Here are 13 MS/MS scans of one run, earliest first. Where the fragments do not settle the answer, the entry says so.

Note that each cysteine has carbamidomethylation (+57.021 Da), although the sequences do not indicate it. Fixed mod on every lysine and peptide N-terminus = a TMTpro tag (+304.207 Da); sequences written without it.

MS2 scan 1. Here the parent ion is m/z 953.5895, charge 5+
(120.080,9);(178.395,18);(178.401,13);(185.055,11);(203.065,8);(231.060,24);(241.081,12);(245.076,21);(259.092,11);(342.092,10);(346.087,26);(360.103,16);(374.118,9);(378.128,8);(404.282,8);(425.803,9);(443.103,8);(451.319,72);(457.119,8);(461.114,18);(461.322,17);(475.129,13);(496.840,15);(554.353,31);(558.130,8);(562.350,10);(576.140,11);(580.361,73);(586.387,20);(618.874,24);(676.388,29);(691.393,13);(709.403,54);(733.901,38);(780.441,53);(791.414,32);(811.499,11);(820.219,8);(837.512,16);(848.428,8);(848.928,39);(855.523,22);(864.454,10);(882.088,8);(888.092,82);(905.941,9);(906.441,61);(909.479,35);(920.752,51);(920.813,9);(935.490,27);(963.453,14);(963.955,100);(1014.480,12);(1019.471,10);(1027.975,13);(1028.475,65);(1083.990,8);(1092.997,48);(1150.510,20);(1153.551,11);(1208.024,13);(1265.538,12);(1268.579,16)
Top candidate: KLAADEDDDDDDEEDDDEDDDDDDFDDEEAEEK, confident, 99%
Modified residues: only the fixed ones
Calculated monoisotopic mass: 4762.9115 Da
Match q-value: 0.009
Peptide ends: one end was not made by the enzyme
Peak annotations:
- imm. F, 120.080
- int(DD-CO), 203.065
- int(DD), 231.060
- int(EE-H2O), 241.081
- int(DE), 245.076
- int(EE), 259.092
- int(DED-H2O), 342.092
- int(DDD), 346.087
- int(DED), 360.103
- int(DEE), 374.118
- int(DDF), 378.128
- b2++, 425.803
- y1, 451.319
- int(DDDD), 461.114
- b3++, 461.322
- int(DEDD), 475.129
- b4++, 496.840
- b5++, 554.353
- y2-H2O, 562.350
- y2, 580.361
- b6++, 618.874
- b7++, 676.388
- y3-H2O, 691.393
- y3, 709.403
- b8++, 733.901
- y4, 780.441
- b9++, 791.414
- b10++, 848.928
- b11++, 906.441
- y5, 909.479
- b12++, 963.955
- b13-H2O++, 1019.471
- b13++, 1028.475
- b14-H2O++, 1083.990
- b14++, 1092.997
- b15++, 1150.510
- y7, 1153.551
- b16++, 1208.024
- b17++, 1265.538
- y8, 1268.579

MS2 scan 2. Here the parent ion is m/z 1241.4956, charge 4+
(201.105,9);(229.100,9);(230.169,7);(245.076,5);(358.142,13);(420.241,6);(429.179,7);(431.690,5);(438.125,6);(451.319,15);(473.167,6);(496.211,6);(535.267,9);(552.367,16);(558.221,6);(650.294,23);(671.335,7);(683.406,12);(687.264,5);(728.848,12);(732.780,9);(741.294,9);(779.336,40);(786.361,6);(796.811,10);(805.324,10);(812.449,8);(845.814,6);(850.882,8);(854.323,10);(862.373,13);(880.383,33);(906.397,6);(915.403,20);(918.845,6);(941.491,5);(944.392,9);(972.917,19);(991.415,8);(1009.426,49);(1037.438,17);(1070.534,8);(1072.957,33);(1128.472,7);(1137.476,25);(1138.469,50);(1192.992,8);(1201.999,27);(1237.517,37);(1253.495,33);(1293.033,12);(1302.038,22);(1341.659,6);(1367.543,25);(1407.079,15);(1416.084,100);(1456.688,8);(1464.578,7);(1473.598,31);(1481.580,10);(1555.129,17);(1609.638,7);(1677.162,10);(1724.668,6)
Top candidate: DDDETEEDNNQDEYDPMEAEEAEDEEDDRDEEEMTK isolated at M+1, confident, 99%
Modified residues: only the fixed ones
Calculated monoisotopic mass: 4960.9552 Da
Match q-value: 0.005
Peak annotations:
- int(PM-CO), 201.105
- int(PM), 229.100
- int(DE), 245.076
- int(PME), 358.142
- b1, 420.241
- int(PMEA), 429.179
- y1, 451.319
- int(DPME), 473.167
- b2, 535.267
- y2, 552.367
- int(PMEAE), 558.221
- b3, 650.294
- y8++, 671.335
- y3, 683.406
- int(PMEAEE), 687.264
- y9++, 728.848
- b4, 779.336
- y10++, 786.361
- y4, 812.449
- y11++, 850.882
- b5-H2O, 862.373
- b5, 880.383
- y12-H2O++, 906.397
- y12++, 915.403
- y5, 941.491
- y21+++, 944.392
- y13++, 972.917
- b6-H2O, 991.415
- b6, 1009.426
- y14++, 1037.438
- y6, 1070.534
- y15++, 1072.957
- y16-H2O++, 1128.472
- y16++, 1137.476
- b7, 1138.469
- y17-H2O++, 1192.992
- y17++, 1201.999
- y18++, 1237.517
- b8, 1253.495
- y19-H2O++, 1293.033
- y19++, 1302.038
- y8, 1341.659
- b9, 1367.543
- y21-H2O++, 1407.079
- y21++, 1416.084
- y9, 1456.688
- y22++, 1473.598
- b10, 1481.580
- y23++, 1555.129
- b11, 1609.638
- y25++, 1677.162
- b12, 1724.668

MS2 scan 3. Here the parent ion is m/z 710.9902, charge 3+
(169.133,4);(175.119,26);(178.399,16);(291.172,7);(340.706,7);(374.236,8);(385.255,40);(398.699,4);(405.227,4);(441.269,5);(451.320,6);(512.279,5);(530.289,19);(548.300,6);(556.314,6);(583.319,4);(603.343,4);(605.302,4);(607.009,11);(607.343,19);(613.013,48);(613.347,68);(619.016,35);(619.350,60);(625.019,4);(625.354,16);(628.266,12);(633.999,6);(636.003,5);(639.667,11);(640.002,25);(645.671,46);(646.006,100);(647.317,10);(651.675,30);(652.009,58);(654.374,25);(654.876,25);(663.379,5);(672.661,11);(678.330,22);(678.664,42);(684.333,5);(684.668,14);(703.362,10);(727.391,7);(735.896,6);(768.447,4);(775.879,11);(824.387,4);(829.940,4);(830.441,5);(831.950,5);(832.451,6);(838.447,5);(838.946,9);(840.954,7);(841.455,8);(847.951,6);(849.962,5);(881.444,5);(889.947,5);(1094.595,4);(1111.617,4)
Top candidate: S[Phospho]SS[Phospho]PVTELASRS[Phospho]PIR, tentative, 55%; SS[Phospho]S[Phospho]PVTELASRS[Phospho]PIR, doubtful, 20%; S[Phospho]S[Phospho]SPVTELASRS[Phospho]PIR, doubtful, 5%; S[Phospho]SS[Phospho]PVTELAS[Phospho]RSPIR, doubtful, 5%; anything else, doubtful, 15%
The doubt is over which residue is modified.
Peak annotations, taking the likeliest candidate:
- y1, 175.119
- y3, 385.255
- y8-H3PO4++, 441.269
- y10-H3PO4++, 556.314
- y10++, 605.302
- b3-H3PO4, 628.266
- y12-H3PO4++, 654.374
- y12-H3PO4++ 13C, 654.876
- precursor-H3PO4+++, 678.330
- precursor-H3PO4+++ 13C, 678.664
- y12++, 703.362
- y7-H3PO4, 768.447
- b5-H3PO4, 824.387
- y10-H3PO4, 1111.617

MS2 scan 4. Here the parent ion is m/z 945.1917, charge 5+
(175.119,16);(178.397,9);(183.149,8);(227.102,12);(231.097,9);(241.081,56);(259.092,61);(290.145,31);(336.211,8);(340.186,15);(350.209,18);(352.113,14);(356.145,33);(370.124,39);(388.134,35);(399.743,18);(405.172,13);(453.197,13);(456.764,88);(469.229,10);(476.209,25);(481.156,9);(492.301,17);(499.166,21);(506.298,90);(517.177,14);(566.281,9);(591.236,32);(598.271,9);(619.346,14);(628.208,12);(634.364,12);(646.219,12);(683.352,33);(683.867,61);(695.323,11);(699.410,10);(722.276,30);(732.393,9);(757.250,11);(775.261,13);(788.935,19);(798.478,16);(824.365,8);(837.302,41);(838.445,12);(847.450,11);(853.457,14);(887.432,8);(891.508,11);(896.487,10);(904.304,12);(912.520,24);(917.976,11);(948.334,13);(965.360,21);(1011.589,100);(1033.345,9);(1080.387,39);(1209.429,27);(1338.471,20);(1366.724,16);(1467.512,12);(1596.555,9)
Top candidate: HSGLVNVPEEPIEEEEEEEEEEEEEEEEDQDMDADDR isolated at M+1, confident, 99%
Modified residues: only the fixed ones
Calculated monoisotopic mass: 4719.9222 Da
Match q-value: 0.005
Peak annotations:
- y1, 175.119
- int(PE), 227.102
- int(EE-CO), 231.097
- int(EE-H2O), 241.081
- int(EE), 259.092
- y2, 290.145
- int(EPI), 340.186
- b4++, 350.209
- int(PEE), 356.145
- int(EEE-H2O), 370.124
- int(EEE), 388.134
- b5++, 399.743
- y3, 405.172
- int(PEEP), 453.197
- b6++, 456.764
- int(EEPI), 469.229
- y4, 476.209
- b7++, 506.298
- int(EEEE), 517.177
- int(PEEPI), 566.281
- y5, 591.236
- int(PIEEE), 598.271
- b9++, 619.346
- b10++, 683.867
- int(PEEPIE), 695.323
- b4, 699.410
- y6, 722.276
- b11++, 732.393
- b12++, 788.935
- b5, 798.478
- y7, 837.302
- b13++, 853.457
- b6, 912.520
- b14++, 917.976
- y8-NH3, 948.334
- y8, 965.360
- b7, 1011.589
- y9, 1080.387
- y10, 1209.429
- y11, 1338.471
- b10, 1366.724
- y12, 1467.512
- y13, 1596.555

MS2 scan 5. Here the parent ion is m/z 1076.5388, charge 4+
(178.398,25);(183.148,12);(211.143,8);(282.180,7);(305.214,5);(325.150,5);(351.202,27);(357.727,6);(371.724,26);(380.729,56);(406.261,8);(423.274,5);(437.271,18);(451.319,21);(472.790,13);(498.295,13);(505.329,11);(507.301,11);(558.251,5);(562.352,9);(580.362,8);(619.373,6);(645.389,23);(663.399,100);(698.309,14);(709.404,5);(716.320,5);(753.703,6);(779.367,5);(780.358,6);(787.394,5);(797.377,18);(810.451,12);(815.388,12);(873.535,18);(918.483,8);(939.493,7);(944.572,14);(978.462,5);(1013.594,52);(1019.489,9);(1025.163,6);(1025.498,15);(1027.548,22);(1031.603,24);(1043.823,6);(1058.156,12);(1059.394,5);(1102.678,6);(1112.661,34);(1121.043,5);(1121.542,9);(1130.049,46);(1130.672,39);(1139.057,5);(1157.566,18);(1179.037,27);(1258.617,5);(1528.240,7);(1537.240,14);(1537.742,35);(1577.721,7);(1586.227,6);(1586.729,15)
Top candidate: TVGTPIASVPGSTNTGTVPGSEKDS[Phospho]DSMETEEK isolated at M+2, tentative, 55%; TVGTPIASVPGSTNTGTVPGS[Phospho]EKDSDSMETEEK isolated at M+2, tentative, 40%
The doubt is over which residue is modified.
Peak annotations, taking the likeliest candidate:
- int(PI-CO), 183.148
- int(PI), 211.143
- int(PIA), 282.180
- tag ion, 305.214
- b1, 406.261
- y1, 451.319
- b2, 505.329
- int(PGSTNT), 558.251
- b3, 562.352
- y2, 580.362
- b4-H2O, 645.389
- b4, 663.399
- y3, 709.404
- y4, 810.451
- b6, 873.535
- int(PGSEKD), 918.483
- y5, 939.493
- b7, 944.572
- b8-H2O, 1013.594
- b8, 1031.603
- a9, 1102.678
- b9-H2O, 1112.661
- y15-H3PO4++, 1130.049
- b9, 1130.672
- y7, 1157.566
- y15++, 1179.037
- y18-H3PO4++, 1258.617
- y24-H3PO4++, 1537.240
- y24-H3PO4++ 13C, 1537.742
- y24-NH3++, 1577.721
- y24++, 1586.227
- y24++ 13C, 1586.729

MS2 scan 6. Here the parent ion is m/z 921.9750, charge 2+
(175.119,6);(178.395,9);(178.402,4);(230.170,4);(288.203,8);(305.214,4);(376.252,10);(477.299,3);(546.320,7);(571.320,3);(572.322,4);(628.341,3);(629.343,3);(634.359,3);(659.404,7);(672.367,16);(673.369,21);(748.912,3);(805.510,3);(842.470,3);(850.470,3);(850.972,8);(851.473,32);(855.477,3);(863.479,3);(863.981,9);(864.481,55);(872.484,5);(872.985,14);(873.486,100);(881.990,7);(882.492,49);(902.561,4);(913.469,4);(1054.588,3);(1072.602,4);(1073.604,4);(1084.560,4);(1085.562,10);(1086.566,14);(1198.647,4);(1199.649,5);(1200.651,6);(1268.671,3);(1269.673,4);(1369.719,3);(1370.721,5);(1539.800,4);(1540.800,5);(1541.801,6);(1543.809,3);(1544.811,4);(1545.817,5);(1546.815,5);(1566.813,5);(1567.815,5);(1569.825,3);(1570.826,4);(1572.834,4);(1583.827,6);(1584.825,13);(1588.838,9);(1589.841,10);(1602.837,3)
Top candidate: ATS[Phospho]LPSLDTPGELR isolated at M+2, fairly confident, 90%
Modified residues: phosphorylation on S3
Calculated monoisotopic mass: 1839.9304 Da
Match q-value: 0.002
Peak annotations:
- y1, 175.119
- y2, 288.203
- tag ion, 305.214
- b1, 376.252
- b2, 477.299
- b3-H3PO4, 546.320
- y5, 571.320
- y5 13C, 572.322
- b4-H3PO4, 659.404
- y6, 672.367
- y6 13C, 673.369
- y10, 1084.560
- y10 13C, 1085.562
- y10 13C2, 1086.566

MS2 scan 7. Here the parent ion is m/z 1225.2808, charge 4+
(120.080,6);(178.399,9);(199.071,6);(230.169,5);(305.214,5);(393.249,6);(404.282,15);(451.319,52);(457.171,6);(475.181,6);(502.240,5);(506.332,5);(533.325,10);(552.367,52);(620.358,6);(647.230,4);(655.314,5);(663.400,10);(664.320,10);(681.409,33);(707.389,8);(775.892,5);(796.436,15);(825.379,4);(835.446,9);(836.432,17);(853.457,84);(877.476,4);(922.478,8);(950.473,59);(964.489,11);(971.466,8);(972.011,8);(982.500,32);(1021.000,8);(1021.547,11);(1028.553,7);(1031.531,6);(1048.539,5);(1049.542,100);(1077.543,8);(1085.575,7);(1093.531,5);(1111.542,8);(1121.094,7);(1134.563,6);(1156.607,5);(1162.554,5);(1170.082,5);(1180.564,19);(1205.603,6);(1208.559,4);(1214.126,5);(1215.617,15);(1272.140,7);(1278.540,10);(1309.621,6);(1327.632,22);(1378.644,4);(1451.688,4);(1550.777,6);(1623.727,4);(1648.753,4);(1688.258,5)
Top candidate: VESSENVPS[Phospho]PTHPPVVINAADDDEDDDDQFS[Phospho]EEGDETK isolated at M+1, fairly confident, 95%
Modified residues: phosphorylation on S9 and phosphorylation on S31
Calculated monoisotopic mass: 4896.0833 Da
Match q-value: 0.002
Peak annotations:
- imm. F, 120.080
- tag ion, 305.214
- int(PPVV), 393.249
- b1, 404.282
- y1, 451.319
- int(PPVVI), 506.332
- b2, 533.325
- y2, 552.367
- b3, 620.358
- y3-H2O, 663.400
- y9-H3PO4++, 664.320
- y3, 681.409
- b4, 707.389
- b12-H3PO4++, 775.892
- y4, 796.436
- y5-H2O, 835.446
- b5, 836.432
- y5, 853.457
- b15-H3PO4++, 922.478
- b6, 950.473
- y6-H2O, 964.489
- b15++, 971.466
- b16-H3PO4++, 972.011
- y6, 982.500
- b16++, 1021.000
- a7, 1021.547
- b17-H3PO4++, 1028.553
- b7-H2O, 1031.531
- b7, 1049.542
- b17++, 1077.543
- b18-H3PO4++, 1085.575
- y7-H2O, 1093.531
- y7, 1111.542
- b19-H3PO4++, 1121.094
- b18++, 1134.563
- b20-H3PO4++, 1156.607
- b19++, 1170.082
- y8-H3PO4, 1180.564
- b20++, 1205.603
- b21-H3PO4++, 1214.126
- b9-H3PO4, 1215.617
- y8, 1278.540
- y9-H3PO4, 1327.632
- b12-H3PO4, 1550.777
- b28-H3PO4++, 1623.727
- b12, 1648.753

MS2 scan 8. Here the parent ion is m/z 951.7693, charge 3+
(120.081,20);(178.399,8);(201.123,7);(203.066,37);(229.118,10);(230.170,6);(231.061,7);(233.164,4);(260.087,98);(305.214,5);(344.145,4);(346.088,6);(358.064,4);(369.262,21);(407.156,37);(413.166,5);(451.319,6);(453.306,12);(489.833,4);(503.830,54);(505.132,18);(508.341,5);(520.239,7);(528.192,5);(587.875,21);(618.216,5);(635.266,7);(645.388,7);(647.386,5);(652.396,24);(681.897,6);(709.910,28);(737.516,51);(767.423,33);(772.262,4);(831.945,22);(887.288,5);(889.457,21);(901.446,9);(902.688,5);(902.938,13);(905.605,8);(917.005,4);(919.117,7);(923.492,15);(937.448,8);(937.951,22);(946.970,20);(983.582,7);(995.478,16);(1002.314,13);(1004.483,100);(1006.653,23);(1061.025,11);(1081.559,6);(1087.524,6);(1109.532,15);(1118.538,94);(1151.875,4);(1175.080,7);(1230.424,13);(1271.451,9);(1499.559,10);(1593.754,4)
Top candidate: KPATPAEDDEDDDIDLFGS[Phospho]D, confident, 99%
Modified residues: phosphorylation on S19
Calculated monoisotopic mass: 2852.2774 Da
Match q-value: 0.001
Peptide ends: one end was not made by the enzyme
Peak annotations:
- imm. F, 120.081
- int(DI-CO), 201.123
- y2-H3PO4, 203.066
- int(DI), 229.118
- int(DD), 231.061
- y3-H3PO4, 260.087
- tag ion, 305.214
- int(DDI), 344.145
- int(DDD), 346.088
- y3, 358.064
- b1++, 369.262
- y4-H3PO4, 407.156
- int(PAED), 413.166
- b3++, 453.306
- b4++, 503.830
- y4, 505.132
- y5-H3PO4, 520.239
- int(PAEDD), 528.192
- b6++, 587.875
- y5, 618.216
- y6-H3PO4, 635.266
- b7++, 652.396
- b8++, 709.910
- b1, 737.516
- b9++, 767.423
- b10++, 831.945
- b11++, 889.457
- b3, 905.605
- b12++, 946.970
- b13-H2O++, 995.478
- b13++, 1004.483
- b4, 1006.653
- b14++, 1061.025
- b15-H2O++, 1109.532
- b15++, 1118.538
- b16++, 1175.080

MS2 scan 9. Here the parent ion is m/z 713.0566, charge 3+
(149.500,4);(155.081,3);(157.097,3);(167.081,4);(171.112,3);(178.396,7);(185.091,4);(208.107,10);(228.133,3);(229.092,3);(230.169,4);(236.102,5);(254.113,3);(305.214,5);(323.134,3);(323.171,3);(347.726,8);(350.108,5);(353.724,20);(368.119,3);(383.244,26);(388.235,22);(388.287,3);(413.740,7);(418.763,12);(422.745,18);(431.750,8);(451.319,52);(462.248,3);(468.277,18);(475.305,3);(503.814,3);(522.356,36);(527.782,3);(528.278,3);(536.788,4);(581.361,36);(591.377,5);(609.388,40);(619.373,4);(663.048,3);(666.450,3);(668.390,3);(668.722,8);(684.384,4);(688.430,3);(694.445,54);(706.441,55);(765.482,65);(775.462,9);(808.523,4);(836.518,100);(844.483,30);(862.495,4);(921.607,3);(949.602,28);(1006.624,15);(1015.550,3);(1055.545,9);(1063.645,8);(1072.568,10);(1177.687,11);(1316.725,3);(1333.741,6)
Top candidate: YLLAALGGNSS[Phospho]PSAK, confident, 98%
Modified residues: phosphorylation on S11
Calculated monoisotopic mass: 2136.1477 Da
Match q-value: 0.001
Peptide ends: one end was not made by the enzyme
Peak annotations:
- int(PS-CO), 157.097
- int(PS-H2O), 167.081
- int(LG), 171.112
- int(PS), 185.091
- int(LGG), 228.133
- int(GGN), 229.092
- tag ion, 305.214
- y4++, 353.724
- y5-H3PO4++, 388.235
- y6-H3PO4++, 431.750
- y1, 451.319
- b1, 468.277
- y2, 522.356
- b2, 581.361
- y3-H2O, 591.377
- y3, 609.388
- a3, 666.450
- y4-H2O, 688.430
- b3, 694.445
- y4, 706.441
- b4, 765.482
- y5-H3PO4, 775.462
- a5, 808.523
- b5, 836.518
- y6-H3PO4, 862.495
- a6, 921.607
- b6, 949.602
- b7, 1006.624
- b8, 1063.645
- b9, 1177.687
- b11-H3PO4, 1333.741

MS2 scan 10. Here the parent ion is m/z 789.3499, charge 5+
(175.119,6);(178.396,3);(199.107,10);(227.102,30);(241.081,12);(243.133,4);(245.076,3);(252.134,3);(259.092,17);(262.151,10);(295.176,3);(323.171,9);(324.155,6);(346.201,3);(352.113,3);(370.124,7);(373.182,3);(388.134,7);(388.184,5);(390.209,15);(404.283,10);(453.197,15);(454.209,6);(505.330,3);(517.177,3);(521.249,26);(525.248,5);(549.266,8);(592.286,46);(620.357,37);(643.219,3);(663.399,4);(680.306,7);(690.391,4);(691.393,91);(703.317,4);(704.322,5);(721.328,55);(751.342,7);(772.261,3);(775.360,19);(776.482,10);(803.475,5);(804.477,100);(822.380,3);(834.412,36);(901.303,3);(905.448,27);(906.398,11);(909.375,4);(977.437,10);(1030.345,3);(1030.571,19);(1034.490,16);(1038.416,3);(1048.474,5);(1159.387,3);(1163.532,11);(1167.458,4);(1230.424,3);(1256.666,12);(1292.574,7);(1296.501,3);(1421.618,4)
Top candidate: VTDALPEPEPPGAMAAS[Phospho]EDEEEEEEALEAMQSR isolated at M+1, confident, 99%
Modified residues: phosphorylation on S17
Calculated monoisotopic mass: 3940.7080 Da
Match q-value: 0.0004
Peak annotations:
- y1, 175.119
- int(PE-CO), 199.107
- int(PE), 227.102
- int(EE-H2O), 241.081
- int(LE), 243.133
- int(ED), 245.076
- int(PPG), 252.134
- int(EE), 259.092
- y2, 262.151
- int(PPGA), 323.171
- int(PEP), 324.155
- int(EEE-H2O), 370.124
- y3-NH3, 373.182
- int(EEE), 388.134
- y3, 390.209
- b1, 404.283
- int(PEPE), 453.197
- int(PPGAM), 454.209
- b2, 505.330
- int(EEEE), 517.177
- y4, 521.249
- int(PPGAMA), 525.248
- int(PEPPGA), 549.266
- y5, 592.286
- b3, 620.357
- a4, 663.399
- b4, 691.393
- y6-H2O, 703.317
- y6-H2O 13C, 704.322
- y6, 721.328
- a5, 776.482
- b5, 804.477
- y7, 834.412
- y8, 905.448
- b7, 1030.571
- y9, 1034.490
- y10, 1163.532
- b9, 1256.666
- y11, 1292.574
- y12, 1421.618

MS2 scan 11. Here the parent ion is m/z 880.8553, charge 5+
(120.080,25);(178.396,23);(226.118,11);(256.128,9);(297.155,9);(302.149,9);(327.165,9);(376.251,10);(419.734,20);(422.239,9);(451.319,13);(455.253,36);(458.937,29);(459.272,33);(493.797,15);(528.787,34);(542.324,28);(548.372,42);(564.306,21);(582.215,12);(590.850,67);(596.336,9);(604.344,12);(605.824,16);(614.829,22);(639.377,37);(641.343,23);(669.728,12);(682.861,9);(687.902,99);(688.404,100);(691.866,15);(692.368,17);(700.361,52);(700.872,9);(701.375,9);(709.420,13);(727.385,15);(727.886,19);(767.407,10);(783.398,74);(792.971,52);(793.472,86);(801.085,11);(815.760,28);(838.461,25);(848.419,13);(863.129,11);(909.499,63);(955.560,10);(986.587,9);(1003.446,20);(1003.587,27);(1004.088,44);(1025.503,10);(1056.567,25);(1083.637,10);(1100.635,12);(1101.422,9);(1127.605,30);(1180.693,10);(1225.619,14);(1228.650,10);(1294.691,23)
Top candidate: QYLEAFATATASGVPNGEDS[Phospho]PPQVPLPPPPPPPPRPVAR isolated at M+1, tentative, 45%; QYLEAFATAT[Phospho]ASGVPNGEDSPPQVPLPPPPPPPPRPVAR isolated at M+1, doubtful, 15%; QYLEAFATATAS[Phospho]GVPNGEDSPPQVPLPPPPPPPPRPVAR isolated at M+1, doubtful, 10%; QYLEAFATATASGVPN[Deamidated]GEDS[Phospho]PPQVPLPPPPPPPPRPVAR, doubtful, 10%; anything else, doubtful, 20%
Peak annotations, taking the likeliest candidate:
- imm. F, 120.080
- int(PPQV), 422.239
- y13+++, 458.937
- y13+++ 13C, 459.272
- y9++, 493.797
- y10++, 542.324
- y11++, 590.850
- b2, 596.336
- y12++, 639.377
- y13++, 687.902
- y13++ 13C, 688.404
- b3, 709.420
- y15++, 792.971
- y15++ 13C, 793.472
- b4, 838.461
- b5, 909.499
- y9, 986.587
- y19++, 1003.587
- y19++ 13C, 1004.088
- b6, 1056.567
- y10, 1083.637
- b7, 1127.605
- y11, 1180.693
- b8, 1228.650

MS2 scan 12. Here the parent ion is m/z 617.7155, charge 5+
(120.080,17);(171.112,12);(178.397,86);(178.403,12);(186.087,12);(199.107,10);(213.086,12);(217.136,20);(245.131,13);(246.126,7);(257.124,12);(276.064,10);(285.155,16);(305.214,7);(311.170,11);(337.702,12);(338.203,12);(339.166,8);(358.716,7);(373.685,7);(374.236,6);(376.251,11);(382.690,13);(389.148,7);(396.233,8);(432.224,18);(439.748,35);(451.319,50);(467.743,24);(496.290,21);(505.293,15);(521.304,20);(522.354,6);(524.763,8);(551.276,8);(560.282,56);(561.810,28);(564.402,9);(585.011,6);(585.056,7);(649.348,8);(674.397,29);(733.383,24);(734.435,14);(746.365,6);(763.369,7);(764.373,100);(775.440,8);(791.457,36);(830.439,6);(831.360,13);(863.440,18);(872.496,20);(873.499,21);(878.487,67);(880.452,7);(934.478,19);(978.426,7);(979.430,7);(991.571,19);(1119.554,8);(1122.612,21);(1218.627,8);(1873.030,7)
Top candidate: AEGSDVANAVLDGADCIMLSGET[Dehydrated]AK, leaning, 70%; AEGSDVANAVLDGADCIMLSGE[Dehydrated]TAK, doubtful, 15%
The doubt is over which residue is modified.
Peak annotations, taking the likeliest candidate:
- int(VA), 171.112
- int(AN), 186.087
- int(ET[Dehydrated]), 213.086
- int(IM-CO), 217.136
- int(IM), 245.131
- int(ANA), 257.124
- int(DC), 276.064
- int(VAN), 285.155
- tag ion, 305.214
- y4-H2O++, 358.716
- b1, 376.251
- int(DCI), 389.148
- y5++, 396.233
- y6++, 439.748
- y1, 451.319
- y7++, 496.290
- b2, 505.293
- y2, 522.354
- y8++, 561.810
- b4, 649.348
- y4, 734.435
- b5-H2O, 746.365
- b5, 764.373
- y5, 791.457
- b6, 863.440
- y6, 878.487
- b7, 934.478
- y7, 991.571
- b9, 1119.554
- y8, 1122.612
- b10, 1218.627

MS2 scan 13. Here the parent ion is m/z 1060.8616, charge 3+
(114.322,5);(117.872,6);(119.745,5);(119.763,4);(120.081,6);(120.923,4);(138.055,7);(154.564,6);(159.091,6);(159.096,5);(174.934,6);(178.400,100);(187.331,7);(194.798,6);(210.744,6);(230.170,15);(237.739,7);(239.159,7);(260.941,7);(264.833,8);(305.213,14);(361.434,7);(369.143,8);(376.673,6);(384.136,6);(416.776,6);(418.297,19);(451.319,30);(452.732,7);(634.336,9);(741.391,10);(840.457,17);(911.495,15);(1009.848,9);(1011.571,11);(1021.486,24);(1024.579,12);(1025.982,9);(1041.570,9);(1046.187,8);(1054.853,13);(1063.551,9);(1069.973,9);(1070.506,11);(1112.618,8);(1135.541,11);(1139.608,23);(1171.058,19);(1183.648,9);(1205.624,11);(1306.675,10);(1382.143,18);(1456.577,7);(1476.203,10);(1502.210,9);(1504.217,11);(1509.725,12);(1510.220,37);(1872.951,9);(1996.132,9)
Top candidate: LCYVALDFEQEMATAASSSSLEK plus a sodium ion in place of a proton (+21.982 Da), site not determined, tentative, 40%; anything else, tentative, 60%
Peak annotations:
- imm. F, 120.081
- tag ion, 305.213
- b1, 418.297
- y1, 451.319
- y10-NH3++, 634.336
- b3, 741.391
- b4, 840.457
- b5, 911.495
- y16++, 1021.486
- b6, 1024.579
- y7, 1041.570
- precursor-H2O+++, 1054.853
- y8, 1112.618
- y18++, 1135.541
- b7, 1139.608
- y19++, 1171.058
- y9, 1183.648
- y22++, 1382.143

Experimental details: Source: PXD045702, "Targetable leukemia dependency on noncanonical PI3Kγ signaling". In terms of species, the sample is from Homo sapiens. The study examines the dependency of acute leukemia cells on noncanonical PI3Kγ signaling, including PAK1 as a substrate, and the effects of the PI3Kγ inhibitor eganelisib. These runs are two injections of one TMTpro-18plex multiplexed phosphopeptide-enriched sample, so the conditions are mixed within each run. The sample: extract: phosphopeptide enrichment (Fe-NTA). Proteolysis was carried out with trypsin. The peptide ions were fragmented by HCD; the mass spectrometer was Orbitrap Fusion Lumos.